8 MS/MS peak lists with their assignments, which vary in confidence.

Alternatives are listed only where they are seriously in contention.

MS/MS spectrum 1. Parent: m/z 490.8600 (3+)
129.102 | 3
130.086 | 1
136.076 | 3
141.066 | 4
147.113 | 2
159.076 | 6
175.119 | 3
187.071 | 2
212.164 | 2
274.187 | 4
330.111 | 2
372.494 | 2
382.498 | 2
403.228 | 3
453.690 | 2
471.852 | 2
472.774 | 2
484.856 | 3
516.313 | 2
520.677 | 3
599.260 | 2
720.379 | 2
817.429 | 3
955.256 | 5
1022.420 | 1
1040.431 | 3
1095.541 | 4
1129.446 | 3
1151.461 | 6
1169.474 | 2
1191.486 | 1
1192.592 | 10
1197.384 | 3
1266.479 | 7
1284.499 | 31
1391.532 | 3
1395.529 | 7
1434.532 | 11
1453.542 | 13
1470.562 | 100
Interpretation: GEDEEENNLEVR with a calcium ion in place of two protons (+37.947 Da) (unlocalised) - 90%
Protein: Dolichyl-diphosphooligosaccharide--protein glycosyltransferase subunit 1 (RPN1, P04843)
Location: 90-101
Protein's organism: Homo sapiens
Peak assignments:
159.08  a2
175.12  y1
187.07  b2
274.19  y2
403.23  y3
471.85  y11+++
484.86  parent-H2O+++
516.31  y4
955.26  b8
1022.42  y8-H2O
1040.43  y8
1151.46  y9-H2O
1169.47  y9
1197.38  b10
1266.48  y10-H2O
1284.50  y10
1395.53  y11-H2O
1470.56  parent

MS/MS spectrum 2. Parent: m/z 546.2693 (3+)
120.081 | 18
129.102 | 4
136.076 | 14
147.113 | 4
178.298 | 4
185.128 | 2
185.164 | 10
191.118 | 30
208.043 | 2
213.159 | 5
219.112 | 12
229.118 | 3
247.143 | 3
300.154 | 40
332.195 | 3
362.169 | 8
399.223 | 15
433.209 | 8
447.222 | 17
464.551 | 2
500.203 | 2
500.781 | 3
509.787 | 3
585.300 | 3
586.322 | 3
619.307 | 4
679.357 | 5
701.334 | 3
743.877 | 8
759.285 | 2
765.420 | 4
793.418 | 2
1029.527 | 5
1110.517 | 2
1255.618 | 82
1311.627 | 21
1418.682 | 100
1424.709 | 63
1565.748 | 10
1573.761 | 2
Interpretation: AFYPEEISSMVLTK + a sodium ion in place of a proton (+21.982 Da) (site open) - 90%
Peak assignments:
120.08  immonium F
129.10  y1-H2O
136.08  immonium Y
147.11  y1
185.16  int(VL-CO)
191.12  a2
213.16  int(VL)
219.11  b2
619.31  y11-H2O++
701.33  y12-NH3++
765.42  y7
1029.53  y9
1255.62  y11
1418.68  y12
1565.75  y13

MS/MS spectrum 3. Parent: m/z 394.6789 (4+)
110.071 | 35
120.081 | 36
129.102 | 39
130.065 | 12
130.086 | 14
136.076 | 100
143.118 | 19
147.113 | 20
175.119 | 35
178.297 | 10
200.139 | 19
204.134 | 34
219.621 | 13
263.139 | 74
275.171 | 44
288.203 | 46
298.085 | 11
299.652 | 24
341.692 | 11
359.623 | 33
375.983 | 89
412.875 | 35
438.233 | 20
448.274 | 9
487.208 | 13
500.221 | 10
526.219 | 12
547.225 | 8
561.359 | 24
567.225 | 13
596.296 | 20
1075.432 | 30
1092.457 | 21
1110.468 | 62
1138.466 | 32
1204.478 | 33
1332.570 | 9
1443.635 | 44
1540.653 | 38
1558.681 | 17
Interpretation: DKADFC[Carbamidomethyl]IIHYAGK with a calcium ion in place of two protons (+37.947 Da); the site is not settled - 40%
Peak assignments:
110.07  immonium H
120.08  immonium F
129.10  y1-H2O
130.09  y1-NH3
136.08  immonium Y
147.11  y1
204.13  y2
219.62  y4++
275.17  y3
438.23  y4
1110.47  a9
1138.47  b9
1332.57  y11
1443.64  y12-NH3

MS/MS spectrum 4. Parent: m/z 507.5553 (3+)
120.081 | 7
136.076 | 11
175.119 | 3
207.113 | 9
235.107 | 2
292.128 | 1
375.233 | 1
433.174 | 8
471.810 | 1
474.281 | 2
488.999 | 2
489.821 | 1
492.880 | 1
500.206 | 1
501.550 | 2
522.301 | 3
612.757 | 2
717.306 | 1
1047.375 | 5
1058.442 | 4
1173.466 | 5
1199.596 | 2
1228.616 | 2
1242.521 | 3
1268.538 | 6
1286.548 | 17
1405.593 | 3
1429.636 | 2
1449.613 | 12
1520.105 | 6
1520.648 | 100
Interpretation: AYLDGTC[Carbamidomethyl]VEWLR, carrying a calcium ion in place of two protons (+37.947 Da) at an undetermined site - 90%
Protein: HLA class I histocompatibility antigen, A alpha chain (HLA-A, P04439)
Location: 182-193
Protein's organism: Homo sapiens
Peak assignments:
136.08  immonium Y
175.12  y1
207.11  a2
235.11  b2
474.28  y3
501.55  parent-H2O+++
1047.38  b9
1058.44  y8
1173.47  y9
1268.54  y10-H2O
1286.55  y10
1449.61  y11
1520.65  parent

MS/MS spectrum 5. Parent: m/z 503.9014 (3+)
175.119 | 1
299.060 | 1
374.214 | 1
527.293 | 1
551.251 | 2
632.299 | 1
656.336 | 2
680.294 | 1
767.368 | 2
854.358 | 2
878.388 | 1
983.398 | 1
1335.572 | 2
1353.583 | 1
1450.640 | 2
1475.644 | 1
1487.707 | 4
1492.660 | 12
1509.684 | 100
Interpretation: unassigned

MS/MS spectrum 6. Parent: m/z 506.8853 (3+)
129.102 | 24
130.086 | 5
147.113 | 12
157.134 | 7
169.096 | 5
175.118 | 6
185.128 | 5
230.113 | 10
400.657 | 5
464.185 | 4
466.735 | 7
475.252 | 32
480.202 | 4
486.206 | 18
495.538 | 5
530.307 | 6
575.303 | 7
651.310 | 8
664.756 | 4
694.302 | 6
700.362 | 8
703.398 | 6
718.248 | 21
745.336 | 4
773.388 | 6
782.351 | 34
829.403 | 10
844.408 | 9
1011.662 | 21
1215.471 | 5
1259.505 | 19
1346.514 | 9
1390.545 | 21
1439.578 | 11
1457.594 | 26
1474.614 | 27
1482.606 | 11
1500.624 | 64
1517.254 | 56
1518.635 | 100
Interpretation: KMKDTDSEEEIR, carrying a calcium ion in place of two protons (+37.947 Da) at an undetermined site - 40%
Peak assignments:
175.12  y1
400.66  y6++
464.19  y11+++
1259.51  y10
1390.55  y11
1518.64  parent

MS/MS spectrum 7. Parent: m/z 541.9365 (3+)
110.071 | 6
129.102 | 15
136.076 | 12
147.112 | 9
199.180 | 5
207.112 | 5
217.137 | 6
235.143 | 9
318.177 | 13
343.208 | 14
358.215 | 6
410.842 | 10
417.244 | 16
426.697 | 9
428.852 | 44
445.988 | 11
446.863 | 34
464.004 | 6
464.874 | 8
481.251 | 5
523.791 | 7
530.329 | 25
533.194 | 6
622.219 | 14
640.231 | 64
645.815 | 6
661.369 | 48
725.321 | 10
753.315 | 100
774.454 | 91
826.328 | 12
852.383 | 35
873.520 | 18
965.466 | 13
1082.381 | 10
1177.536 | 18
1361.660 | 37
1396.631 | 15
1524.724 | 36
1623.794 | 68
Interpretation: VYALPEDLVEVNPK and a calcium ion in place of two protons (+37.947 Da), position not fixed by the fragments - 90%
Protein: Plastin-2 (LCP1, P13796)
Location: 597-610
Protein's organism: Homo sapiens
Peak assignments:
129.10  y1-H2O
136.08  immonium Y
147.11  y1
235.14  a2
645.82  y11++
826.33  b7
1177.54  y10
1361.66  y12
1524.72  y13
1623.79  parent

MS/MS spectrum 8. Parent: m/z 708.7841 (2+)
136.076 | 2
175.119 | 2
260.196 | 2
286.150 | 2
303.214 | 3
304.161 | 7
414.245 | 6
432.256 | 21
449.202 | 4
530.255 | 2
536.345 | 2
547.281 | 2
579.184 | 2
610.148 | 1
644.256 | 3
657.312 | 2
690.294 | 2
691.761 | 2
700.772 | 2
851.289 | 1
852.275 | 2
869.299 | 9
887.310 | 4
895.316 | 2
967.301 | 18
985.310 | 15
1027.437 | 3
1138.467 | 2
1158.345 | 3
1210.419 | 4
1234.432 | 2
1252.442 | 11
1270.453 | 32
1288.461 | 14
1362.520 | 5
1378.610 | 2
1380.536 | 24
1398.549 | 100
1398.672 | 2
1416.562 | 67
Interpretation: EMEAELEDERK plus a calcium ion in place of two protons (+37.947 Da), site not determined - 90%
Protein: Myosin-9 (MYH9, P35579)
Location: 1593-1603
Protein's organism: Homo sapiens
Peak assignments:
303.21  y2
414.25  y3-H2O
432.26  y3
530.26  y4-NH3
547.28  y4
610.15  b5-H2O
644.26  y10++
852.28  b7-H2O
967.30  b8-H2O
985.31  b8
1027.44  y8
1138.47  y9-H2O
1252.44  b10-H2O
1270.45  b10
1416.56  parent

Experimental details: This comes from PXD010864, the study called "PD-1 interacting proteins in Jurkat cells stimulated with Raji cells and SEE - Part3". Species of origin: Homo sapiens. Affinity purification-mass spectrometry of Twin-Strep-tagged PD-1 expressed in Jurkat T cells to define the PD-1 interactome after contact with Raji B cells, with or without PD-L1 and the superantigen SEE. Cells were lysed before or 2 and 5 min after contact, with untagged PD-1 Jurkat cells as specificity controls, in three biological replicates. The runs here are peak lists from data-dependent runs used for spectral library building. The digest was prepared with trypsin. Data acquired on Orbitrap Fusion Lumos. Fragment peaks have been charge-reduced to 1+ wherever their charge could be determined.